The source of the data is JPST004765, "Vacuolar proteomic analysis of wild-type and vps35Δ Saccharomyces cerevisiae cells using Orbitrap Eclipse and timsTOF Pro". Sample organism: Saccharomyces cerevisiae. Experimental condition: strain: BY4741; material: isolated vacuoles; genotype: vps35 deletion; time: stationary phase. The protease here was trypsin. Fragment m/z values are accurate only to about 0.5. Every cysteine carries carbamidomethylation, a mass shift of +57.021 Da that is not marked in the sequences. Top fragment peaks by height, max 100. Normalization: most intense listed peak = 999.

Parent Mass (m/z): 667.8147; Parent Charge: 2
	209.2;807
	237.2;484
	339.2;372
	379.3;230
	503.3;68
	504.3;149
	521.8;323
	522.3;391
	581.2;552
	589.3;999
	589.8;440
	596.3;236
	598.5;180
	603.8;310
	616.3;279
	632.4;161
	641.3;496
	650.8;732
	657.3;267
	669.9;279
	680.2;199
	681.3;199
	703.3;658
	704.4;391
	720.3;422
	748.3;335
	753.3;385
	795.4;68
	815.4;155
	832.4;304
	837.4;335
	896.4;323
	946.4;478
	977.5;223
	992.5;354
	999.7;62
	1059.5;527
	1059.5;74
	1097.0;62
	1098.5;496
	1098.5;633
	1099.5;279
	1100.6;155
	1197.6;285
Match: HVDSTYENIEK
Confidence in the match: 99%
Close rivals: none
PTMs: none
Chemical formula: C57H87N15O22
Monoisotopic mass: 1333.6150 Da
Bond coverage: 8 of 10
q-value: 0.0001
Precursor neutral mass: 1333.615 Da
Fragment matches: 503.3 is y4 | 632.4 is y5 | 795.4 is y6 | 896.4 is y7 | 1098.5 is y9 | 1197.6 is y10 | 237.2 is b2 | 703.3 is b6 | 832.4 is b7 | 946.4 is b8 | 1059.5 is b9 | 522.3 is b5-H2O | 209.2 is a2 | 704.4 is b6 13C | 1099.5 is y9 13C